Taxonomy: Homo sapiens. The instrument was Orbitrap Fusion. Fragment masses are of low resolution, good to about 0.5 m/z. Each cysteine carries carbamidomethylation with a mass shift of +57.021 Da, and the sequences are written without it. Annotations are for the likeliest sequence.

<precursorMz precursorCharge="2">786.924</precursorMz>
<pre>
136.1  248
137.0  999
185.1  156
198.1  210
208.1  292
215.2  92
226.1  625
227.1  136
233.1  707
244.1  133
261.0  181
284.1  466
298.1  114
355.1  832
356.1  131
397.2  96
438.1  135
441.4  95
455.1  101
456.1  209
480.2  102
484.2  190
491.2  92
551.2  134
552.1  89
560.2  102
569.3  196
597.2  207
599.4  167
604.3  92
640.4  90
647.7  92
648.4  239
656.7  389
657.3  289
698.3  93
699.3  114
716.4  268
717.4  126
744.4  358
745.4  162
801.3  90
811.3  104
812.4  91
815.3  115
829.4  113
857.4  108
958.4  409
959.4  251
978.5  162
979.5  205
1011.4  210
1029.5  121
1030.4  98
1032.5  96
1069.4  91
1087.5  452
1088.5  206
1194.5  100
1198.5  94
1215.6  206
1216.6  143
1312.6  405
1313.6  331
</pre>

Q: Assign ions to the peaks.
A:
a2	233.1
b2	261.0
y2	284.1
y3	355.1
y3 iso1	356.1
y4	484.2
y5 or b5-H2O	597.2
y11 2+	656.7
b6-H2O	698.3
b6-NH3	699.3
b6	716.4
b6 iso1	717.4
y6	744.4
y6 iso1	745.4
b7-H2O	811.3
b7	829.4
y7	857.4
y8	958.4
y9	1087.5
y9 iso1	1088.5
y10	1215.6
y10 iso1	1216.6
y11	1312.6
y11 iso1	1313.6

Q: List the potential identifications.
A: LFPQETLFLEAK(+8)E (secure)